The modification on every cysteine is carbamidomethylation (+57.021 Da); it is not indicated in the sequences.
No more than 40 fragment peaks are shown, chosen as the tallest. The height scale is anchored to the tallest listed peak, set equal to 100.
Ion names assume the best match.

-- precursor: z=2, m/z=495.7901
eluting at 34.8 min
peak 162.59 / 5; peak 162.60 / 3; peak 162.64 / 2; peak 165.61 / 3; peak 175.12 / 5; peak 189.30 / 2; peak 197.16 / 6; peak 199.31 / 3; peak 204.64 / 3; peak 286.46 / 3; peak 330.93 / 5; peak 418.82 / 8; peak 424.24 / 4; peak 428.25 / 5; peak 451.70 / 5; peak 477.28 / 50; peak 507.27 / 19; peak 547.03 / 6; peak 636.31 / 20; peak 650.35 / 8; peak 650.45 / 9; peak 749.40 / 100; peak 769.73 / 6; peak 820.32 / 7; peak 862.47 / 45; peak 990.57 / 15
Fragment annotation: y1 = 175.12; y4 = 507.27; y5 = 636.31; y6 = 749.40; y7 = 862.47; p = 990.57
Top hit: KLLEFNAR
Probability correct: 99%
Modified residues: none; Molecular formula: C45H75N13O12; Calculated monoisotopic mass: 989.5658 Da; Intensity explained: 59%; Observed mass: 989.566 Da; Stretches of unproven order: F5-A7

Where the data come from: Source organism: Carassius carassius. Sample details: material: brain; extract: phosphopeptides (TiO2 enrichment). The enzyme used for digestion was trypsin. The instrument used was Q Exactive.